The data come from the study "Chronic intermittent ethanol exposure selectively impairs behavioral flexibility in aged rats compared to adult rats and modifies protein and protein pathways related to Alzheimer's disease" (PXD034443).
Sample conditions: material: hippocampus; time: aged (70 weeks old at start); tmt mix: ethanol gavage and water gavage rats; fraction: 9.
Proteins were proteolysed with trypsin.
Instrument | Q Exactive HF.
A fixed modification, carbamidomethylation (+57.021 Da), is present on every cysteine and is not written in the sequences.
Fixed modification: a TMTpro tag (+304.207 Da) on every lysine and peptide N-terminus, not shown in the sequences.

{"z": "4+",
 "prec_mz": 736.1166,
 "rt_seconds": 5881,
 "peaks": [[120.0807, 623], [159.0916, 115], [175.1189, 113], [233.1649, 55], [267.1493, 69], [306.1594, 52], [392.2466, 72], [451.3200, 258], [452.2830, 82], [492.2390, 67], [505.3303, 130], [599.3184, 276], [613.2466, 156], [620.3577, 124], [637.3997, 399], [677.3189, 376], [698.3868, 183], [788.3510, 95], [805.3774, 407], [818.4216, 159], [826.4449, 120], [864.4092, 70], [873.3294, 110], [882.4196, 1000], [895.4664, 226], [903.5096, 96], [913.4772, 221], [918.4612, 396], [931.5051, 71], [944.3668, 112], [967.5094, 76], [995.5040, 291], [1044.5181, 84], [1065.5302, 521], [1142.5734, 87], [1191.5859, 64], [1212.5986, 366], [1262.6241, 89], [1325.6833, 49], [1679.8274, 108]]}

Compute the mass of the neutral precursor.
Computed: 2940.437 Da. Method: (m/z − 1.00728) × 4.

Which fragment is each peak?
120.0807  immonium F
159.0916  immonium W
451.3200  y1
452.2830  b1
599.3184  b2
613.2466  int. PPDTSD
637.3997  y2
698.3868  b3
826.4449  b4
895.4664  b5-H2O
913.4772  b5
1044.5181  b6
1191.5859  b7
1262.6241  b8
1679.8274  y12

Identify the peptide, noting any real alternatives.
FM(ox)VQSMFAPPDTSDMEAVWK, probability 99%

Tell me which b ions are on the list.
b1, b2, b3, b4, b5, b6, b7 and b8.

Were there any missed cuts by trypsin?
No.